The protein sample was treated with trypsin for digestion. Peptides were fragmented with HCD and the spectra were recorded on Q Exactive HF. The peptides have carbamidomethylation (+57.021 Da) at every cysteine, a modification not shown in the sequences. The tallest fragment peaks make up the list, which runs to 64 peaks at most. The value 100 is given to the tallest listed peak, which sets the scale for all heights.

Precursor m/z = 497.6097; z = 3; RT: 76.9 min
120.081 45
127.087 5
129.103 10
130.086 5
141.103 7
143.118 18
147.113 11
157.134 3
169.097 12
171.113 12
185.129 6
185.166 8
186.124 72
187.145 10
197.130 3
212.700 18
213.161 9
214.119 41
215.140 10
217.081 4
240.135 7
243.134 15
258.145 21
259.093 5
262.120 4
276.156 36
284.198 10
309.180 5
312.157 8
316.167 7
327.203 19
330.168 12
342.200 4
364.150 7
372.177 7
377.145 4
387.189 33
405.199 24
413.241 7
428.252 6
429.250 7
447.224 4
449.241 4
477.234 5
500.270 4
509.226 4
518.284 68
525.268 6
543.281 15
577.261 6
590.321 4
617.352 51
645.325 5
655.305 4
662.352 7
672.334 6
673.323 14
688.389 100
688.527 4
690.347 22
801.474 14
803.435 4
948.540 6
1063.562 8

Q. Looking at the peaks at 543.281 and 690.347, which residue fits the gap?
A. For a gap of 147.066, the match is phenylalanine (F), with residue mass 147.068.

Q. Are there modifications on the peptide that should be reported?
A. None.

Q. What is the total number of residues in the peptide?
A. Length: 13 residues.

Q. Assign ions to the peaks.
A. immonium F at 120.081, y1-H2O at 129.103, y1-NH3 at 130.086, internal AV-CO at 143.118, y1 at 147.113, internal LA-CO at 157.134, internal AV at 171.113, internal LA at 185.129, internal VL-CO at 185.166, a2 at 186.124, internal LT-CO at 187.145, internal LT-H2O at 197.130, internal VL at 213.161, b2 at 214.119, internal LT at 215.140, internal TD at 217.081, internal LE at 243.134, y2-H2O at 258.145, internal EE at 259.093, y2 at 276.156, internal LAV at 284.198, y5^2+ at 309.180, internal LTD-H2O at 312.157, b3 at 327.203, internal LTD at 330.168, internal VLE at 342.200, internal TDF at 364.150, internal LEE at 372.177, y3-H2O at 387.189, y3 at 405.199, internal AVLE at 413.241, b4 at 428.252, internal DFLA at 447.224, internal LTDF at 477.234, y4-H2O at 500.270, y4 at 518.284, b5-H2O at 525.268, b5 at 543.281, y5 at 617.352, a6 at 662.352, b6-H2O at 672.334, b6-NH3 at 673.323, y6 at 688.389, b6 at 690.347, y7 at 801.474, b7 at 803.435, y8 at 948.540, y9 at 1063.562

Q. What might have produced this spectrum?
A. NVLTDFLAVLEEK
Estimated confidence: secure, 99%

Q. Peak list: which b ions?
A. b2, b3, b4, b5, b6 and b7.

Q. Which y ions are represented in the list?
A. y1, y2, y3, y4, y5, y6, y7, y8 and y9.

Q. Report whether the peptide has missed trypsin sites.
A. No.